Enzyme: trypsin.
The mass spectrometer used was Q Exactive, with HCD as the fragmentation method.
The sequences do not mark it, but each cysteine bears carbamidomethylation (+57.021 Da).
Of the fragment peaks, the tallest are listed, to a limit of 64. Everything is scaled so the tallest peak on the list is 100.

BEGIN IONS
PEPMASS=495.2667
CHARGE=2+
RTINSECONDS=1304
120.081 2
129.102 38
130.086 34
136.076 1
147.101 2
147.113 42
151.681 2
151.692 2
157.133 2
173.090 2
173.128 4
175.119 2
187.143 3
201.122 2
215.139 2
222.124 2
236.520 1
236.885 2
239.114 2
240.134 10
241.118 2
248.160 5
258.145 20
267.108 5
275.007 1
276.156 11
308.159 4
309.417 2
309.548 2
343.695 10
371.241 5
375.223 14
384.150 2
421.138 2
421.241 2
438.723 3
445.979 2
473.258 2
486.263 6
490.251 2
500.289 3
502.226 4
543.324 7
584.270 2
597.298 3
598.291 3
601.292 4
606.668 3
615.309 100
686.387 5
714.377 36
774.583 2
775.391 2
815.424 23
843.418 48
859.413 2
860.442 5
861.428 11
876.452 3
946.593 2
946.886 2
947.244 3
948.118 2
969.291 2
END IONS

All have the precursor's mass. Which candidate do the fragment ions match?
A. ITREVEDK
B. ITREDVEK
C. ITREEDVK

B, that is, ITREDVEK.

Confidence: 0.99
Matched peaks: b5 at 615.31; b7 at 843.42; y1 at 147.11; y1-H2O at 129.10; b6 at 714.38; y1-NH3 at 130.09; a7 at 815.42; y2-H2O at 258.15; y3 at 375.22; y2 at 276.16; parent-H2O²⁺ at 486.26; a6 at 686.39; b3 at 371.24; b5²⁺ at 308.16; int. TRED at 502.23; y7 at 876.45; y7²⁺ at 438.72; b5-NH3 at 598.29; a2 at 187.14; b5-H2O at 597.30; b4 at 500.29; y7-NH3 at 859.41; y6 at 775.39; y4 at 490.25; b2 at 215.14